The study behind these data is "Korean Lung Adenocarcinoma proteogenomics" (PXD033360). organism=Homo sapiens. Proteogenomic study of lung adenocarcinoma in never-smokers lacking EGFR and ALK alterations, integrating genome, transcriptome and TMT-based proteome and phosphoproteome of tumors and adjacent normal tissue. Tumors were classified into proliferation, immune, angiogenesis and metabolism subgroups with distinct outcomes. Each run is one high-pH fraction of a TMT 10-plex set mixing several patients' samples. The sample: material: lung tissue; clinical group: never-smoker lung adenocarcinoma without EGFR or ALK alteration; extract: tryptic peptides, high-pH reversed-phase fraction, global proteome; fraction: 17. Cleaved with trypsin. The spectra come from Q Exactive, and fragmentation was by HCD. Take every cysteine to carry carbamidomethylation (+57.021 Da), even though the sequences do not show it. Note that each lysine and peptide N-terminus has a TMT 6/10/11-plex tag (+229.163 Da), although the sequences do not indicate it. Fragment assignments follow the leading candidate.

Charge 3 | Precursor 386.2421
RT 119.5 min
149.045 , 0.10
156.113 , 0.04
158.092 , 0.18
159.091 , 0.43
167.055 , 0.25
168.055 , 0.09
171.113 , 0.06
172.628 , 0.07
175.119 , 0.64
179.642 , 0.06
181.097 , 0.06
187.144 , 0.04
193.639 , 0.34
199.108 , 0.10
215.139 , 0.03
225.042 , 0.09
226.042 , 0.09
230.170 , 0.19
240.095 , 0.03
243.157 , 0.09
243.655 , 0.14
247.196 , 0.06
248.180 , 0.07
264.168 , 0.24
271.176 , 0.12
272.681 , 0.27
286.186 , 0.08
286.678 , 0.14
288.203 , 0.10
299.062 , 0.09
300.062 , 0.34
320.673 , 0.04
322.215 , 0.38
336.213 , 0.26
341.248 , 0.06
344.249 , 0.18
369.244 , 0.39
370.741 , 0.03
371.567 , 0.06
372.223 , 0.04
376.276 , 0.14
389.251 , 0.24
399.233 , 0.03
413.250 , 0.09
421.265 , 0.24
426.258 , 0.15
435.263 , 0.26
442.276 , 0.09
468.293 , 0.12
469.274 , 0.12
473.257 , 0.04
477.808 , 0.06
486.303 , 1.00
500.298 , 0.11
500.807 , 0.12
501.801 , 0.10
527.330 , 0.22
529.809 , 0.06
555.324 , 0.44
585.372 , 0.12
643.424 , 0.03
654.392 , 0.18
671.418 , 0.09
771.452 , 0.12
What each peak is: 175.119 (y1 +R), 288.203 (y2 +L), 389.251 (y3 +T), 486.303 (y4 +P), 243.655 (y4++), 585.372 (y5 +V), 771.452 (y6 +W), 193.639 (b1++ +R), 286.678 (b2++ +W), 671.418 (b3 +V), 336.213 (b3++), 435.263 (b5++ +PT), 158.092 (y1-NH3), 271.176 (y2-NH3), 372.223 (y3-NH3), 468.293 (y4-H2O), 469.274 (y4-NH3), 555.324 (b2-NH3), 654.392 (b3-NH3), 426.258 (b5-H2O++), 643.424 (a3), 171.113 (internal-PT-CO), 181.097 (internal-PT-H2O), 187.144 (internal-TL-CO), 199.108 (internal-PT), 215.139 (internal-TL), 159.091 (imm. W), 230.170 (intact tag)
Proposed sequence: RWVPTLR (99%)
Modified residues: only the fixed ones; Formula: C51[13C]4H90N15[15N]O11; Explained intensity: 56%; Bond coverage: 6 of 6; Source protein: SWI/SNF-related matrix-associated actin-dependent regulator of chromatin subfamily A member 5 (SMARCA5, O60264); Protein's organism: Homo sapiens; Observed mass: 1155.704 Da